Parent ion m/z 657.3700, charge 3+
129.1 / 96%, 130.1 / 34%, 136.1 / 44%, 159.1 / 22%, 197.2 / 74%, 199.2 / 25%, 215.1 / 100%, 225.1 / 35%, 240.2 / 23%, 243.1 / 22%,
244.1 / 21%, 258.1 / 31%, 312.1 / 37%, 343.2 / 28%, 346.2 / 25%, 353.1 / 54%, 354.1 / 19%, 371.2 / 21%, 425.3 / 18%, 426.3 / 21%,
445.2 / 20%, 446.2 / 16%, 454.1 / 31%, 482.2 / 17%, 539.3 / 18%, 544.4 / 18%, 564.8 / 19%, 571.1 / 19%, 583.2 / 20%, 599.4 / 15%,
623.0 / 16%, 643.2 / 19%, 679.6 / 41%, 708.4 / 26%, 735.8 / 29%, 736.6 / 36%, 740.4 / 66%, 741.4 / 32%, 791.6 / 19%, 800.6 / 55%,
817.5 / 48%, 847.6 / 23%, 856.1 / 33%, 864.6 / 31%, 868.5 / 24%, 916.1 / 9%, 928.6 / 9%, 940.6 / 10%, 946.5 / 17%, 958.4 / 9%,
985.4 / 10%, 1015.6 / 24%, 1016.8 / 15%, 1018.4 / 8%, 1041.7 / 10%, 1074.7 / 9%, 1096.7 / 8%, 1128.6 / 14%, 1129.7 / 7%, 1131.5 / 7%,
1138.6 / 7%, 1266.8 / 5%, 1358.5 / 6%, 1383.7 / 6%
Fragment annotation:
346.2 y3
445.2 y4
544.4 y5
643.2 y6
740.4 y7
868.5 y8
1015.6 y9
1128.6 y10
564.8 y10++
679.6 y12++
735.8 y13++
800.6 y14++
864.6 y15++
243.1 b2
371.2 b3
129.1 y1-H2O
791.6 y14-H2O++
225.1 b2-H2O
353.1 b3-H2O
482.2 b4-H2O
215.1 a2
343.2 a3
741.4 y7 13C
1016.8 y9 13C
1129.7 y10 13C
Best match: ELQELNDLFKPVVVAQK
Match probability: 0.99
Competing matches: none found
Modifications: none | Intensity explained: 51% | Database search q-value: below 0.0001 | Measured neutral mass: 1969.088 Da

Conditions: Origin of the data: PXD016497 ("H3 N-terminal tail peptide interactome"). In terms of species, the sample is from Xenopus laevis. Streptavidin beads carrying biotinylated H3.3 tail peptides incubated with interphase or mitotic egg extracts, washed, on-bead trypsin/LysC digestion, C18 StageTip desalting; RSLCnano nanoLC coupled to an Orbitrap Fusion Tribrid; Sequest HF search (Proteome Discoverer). The sample: material: egg extract; extract: biotinylated H3.3 N-terminal tail peptide pull-down, streptavidin beads. The peptides result from digestion with trypsin. The experiment used HCD for fragmentation. MS2 resolution: low (0.5 m/z tolerance).